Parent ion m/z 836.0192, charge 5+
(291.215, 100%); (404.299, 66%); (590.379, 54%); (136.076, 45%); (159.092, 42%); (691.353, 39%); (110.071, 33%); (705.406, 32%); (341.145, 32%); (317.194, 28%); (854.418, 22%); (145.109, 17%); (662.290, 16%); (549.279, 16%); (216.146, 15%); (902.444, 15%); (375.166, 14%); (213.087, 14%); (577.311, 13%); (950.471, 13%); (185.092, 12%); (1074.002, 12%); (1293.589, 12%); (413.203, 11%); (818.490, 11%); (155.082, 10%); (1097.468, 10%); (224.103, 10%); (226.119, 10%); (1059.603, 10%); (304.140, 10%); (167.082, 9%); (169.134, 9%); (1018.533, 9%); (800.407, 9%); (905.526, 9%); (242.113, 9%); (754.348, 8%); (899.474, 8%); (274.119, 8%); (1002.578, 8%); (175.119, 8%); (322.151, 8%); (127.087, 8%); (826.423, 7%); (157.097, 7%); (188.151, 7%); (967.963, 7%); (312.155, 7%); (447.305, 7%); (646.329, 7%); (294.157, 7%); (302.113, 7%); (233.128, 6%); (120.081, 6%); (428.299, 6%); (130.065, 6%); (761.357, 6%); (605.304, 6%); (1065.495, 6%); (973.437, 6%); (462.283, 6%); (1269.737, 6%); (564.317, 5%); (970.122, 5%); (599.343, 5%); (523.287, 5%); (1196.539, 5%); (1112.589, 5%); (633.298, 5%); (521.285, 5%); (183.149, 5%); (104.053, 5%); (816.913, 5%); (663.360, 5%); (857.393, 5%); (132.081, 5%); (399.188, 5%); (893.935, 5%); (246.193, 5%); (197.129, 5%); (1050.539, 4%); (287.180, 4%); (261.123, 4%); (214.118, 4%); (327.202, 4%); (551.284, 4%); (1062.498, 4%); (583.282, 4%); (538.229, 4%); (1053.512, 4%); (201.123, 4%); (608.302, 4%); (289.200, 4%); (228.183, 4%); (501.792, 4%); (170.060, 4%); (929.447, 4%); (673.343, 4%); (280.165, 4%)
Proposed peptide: [iTRAQ4plex]-ATPYNYPVPVRDDGNMPDVPSHPQDPLGPSLDWLK[iTRAQ4plex]
Assignment confidence: secure, 99%
Modifications: an iTRAQ 4-plex tag on the N-terminus and an iTRAQ 4-plex tag on K35; Chemical formula: C183[13C]6H283N47[15N]2O56S; Bond coverage: 19 of 34; Protein match: NADH dehydrogenase [ubiquinone] 1 alpha subcomplex subunit 3 (Ndufa3, Q9CQ91); Location: 48-82; Observed mass: 4175.060 Da; Residues the ladder does not order: P3-Y4, P7-V8, P9-D13, G14-N15, P17-D18, V19-D25, P26-L27
Peaks accounted for: 104.053 imm(M), 110.071 imm(H), 127.087 int GP-CO, 136.076 imm(Y), 145.109 whole tag, 155.082 int GP, 157.097 int PS-CO, 159.092 imm(W), 167.082 int PS-H2O, 169.134 int PV-CO, 185.092 int PS, 188.151 a1, 197.129 int PV, 201.123 int SL, 213.087 int PD, 216.146 b1, 224.103 int GPS-H2O, 226.119 int PQ, 233.128 int PY-CO, 242.113 int GPS, 261.123 int PY, 274.119 int DW-CO, 287.180 y3-NH3^2, 289.200 a2, 291.215 y1, 302.113 int DW, 304.140 int PSH-H2O, 312.155 int PDV, 317.194 b2, 322.151 int PSH, 341.145 int PQD, 375.166 int PYN, 399.188 int DVPS, 404.299 y2, 413.203 int PSLD, 501.792 y7^2, 538.229 int PYNY, 551.284 int PQDPL, 577.311 b4, 583.282 int PVRDD, 590.379 y3, 608.302 int PQDPLG, 633.298 int PDVPSH, 662.290 int PSHPQD, 663.360 a5, 673.343 b5-H2O, 691.353 b5, 705.406 y4, 816.913 b13^2, 818.490 y5, 826.423 a6, 854.418 b6, 893.935 b15-NH3^2, 902.444 b15^2, 905.526 y6, 967.963 b16^2, 1002.578 y7, 1050.539 b8, 1059.603 y8, 1065.495 b18-NH3^2, 1074.002 b18^2, 1112.589 y19-H2O^2, 1269.737 y10

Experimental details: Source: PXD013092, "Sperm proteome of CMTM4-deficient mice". Organism: Mus musculus. Recorded for this sample: material: sperm; itraq mix: Cmtm4 knockout and wild type. Enzyme used for proteolysis: trypsin. For these measurements the instrument was Q Exactive.